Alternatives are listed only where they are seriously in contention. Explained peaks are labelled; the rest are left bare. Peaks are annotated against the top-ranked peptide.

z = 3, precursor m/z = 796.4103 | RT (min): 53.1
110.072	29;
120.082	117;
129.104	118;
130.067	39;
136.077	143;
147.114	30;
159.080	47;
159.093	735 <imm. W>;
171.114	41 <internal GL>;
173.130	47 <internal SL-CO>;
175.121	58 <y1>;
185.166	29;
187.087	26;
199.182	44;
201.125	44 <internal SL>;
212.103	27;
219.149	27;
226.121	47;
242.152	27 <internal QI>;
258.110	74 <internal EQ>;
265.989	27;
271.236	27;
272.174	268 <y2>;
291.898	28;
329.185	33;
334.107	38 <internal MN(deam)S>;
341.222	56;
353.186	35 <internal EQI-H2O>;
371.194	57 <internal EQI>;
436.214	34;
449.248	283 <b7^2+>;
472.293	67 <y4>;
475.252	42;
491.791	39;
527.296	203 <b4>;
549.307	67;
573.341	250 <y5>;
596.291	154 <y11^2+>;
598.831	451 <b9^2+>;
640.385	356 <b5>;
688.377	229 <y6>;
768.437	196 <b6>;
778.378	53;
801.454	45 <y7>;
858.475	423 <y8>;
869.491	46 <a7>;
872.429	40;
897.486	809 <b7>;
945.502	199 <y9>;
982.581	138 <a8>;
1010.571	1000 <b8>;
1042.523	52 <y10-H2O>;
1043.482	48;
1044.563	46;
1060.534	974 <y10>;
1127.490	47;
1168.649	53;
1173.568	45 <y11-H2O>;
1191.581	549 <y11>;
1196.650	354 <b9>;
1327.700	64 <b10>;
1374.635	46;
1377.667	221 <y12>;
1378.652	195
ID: REQIIQEIWMN(deam)SGLDTSLPR
ID confidence: 99%
Mods: deamidation on N11 | Formula: C103H167N29O34S | Theoretical neutral mass: 2386.1951 Da | Matched intensity: 84% | Cleavages seen: 15 of 19 | Source protein: Protein eva-1 homolog C (EVA1C, P58658) | Order not fixed by the main ion series: R1-I4, S17-L18

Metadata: Organism of origin: Homo sapiens. Digestion: trypsin. MS2 fragmentation method: HCD.